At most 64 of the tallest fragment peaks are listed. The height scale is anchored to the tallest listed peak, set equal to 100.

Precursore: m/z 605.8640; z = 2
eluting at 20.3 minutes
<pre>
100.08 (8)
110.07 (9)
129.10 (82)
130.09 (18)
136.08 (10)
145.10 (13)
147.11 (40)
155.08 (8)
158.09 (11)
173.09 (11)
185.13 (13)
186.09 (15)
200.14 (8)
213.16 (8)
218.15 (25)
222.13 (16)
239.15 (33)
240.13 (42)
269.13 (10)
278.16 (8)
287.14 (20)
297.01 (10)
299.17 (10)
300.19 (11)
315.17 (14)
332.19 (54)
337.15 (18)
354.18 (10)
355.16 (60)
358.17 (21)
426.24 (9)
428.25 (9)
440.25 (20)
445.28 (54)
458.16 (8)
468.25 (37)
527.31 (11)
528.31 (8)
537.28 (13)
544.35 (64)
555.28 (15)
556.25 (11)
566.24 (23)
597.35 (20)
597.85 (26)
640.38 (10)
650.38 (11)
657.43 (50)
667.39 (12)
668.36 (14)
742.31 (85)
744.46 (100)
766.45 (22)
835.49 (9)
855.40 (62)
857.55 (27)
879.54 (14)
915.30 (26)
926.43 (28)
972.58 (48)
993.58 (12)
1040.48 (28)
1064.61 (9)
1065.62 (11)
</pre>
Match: unassigned

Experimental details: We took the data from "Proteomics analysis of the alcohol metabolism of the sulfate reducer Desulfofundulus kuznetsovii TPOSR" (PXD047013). The sample analysed here came from Desulfofundulus sp. TPOSR. The sample: strain: TPOSR (DSM 110707); genome: GCF_011393055.1; material: cells; treatment: lactate (20 mM) as electron donor; time: mid-exponential phase. Digestion enzyme: trypsin. Fragmentation: HCD; instrument: Orbitrap Exploris 480.